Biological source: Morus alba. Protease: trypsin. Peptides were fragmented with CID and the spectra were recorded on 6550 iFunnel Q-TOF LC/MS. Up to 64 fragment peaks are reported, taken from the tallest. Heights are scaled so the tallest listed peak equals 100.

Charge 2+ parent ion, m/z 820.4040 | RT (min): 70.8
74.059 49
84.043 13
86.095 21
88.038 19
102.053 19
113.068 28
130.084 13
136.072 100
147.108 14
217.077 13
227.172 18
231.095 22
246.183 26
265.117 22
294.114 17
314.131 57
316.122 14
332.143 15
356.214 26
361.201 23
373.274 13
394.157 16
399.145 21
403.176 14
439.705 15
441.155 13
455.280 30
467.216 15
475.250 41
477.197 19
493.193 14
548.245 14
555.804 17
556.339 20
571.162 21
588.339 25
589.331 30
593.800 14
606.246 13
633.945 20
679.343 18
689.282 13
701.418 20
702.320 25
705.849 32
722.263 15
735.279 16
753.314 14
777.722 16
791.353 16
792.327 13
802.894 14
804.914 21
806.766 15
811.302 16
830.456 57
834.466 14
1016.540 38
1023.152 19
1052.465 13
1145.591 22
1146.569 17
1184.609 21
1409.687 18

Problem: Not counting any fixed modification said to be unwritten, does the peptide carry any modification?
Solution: Negative.

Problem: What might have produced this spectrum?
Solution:
- ETTYEWELLNDVK	fairly confident, 90%

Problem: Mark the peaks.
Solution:
74.059: Imm-T
86.095: Imm-L/I
88.038: Imm-D
130.084: y1-NH3
231.095: b2
246.183: y2
314.131: b3-H2O
332.143: b3
475.250: y4
477.197: b4-H2O
588.339: y5
606.246: b5-H2O
701.418: y6
792.327: b6-H2O
830.456: y7
1016.540: y8
1052.465: b8
1145.591: y9
1409.687: y11

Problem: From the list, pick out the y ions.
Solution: y2, y4, y5, y6, y7, y8, y9 and y11.

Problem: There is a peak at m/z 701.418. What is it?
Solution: That's y6 at m/z 701.418, in other words the last 6 residues (LLNDVK), charge 1+.

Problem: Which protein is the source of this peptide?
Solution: Endoplasmin homolog (L484_021880, W9SBY5, Morus notabilis), residues 332 to 344.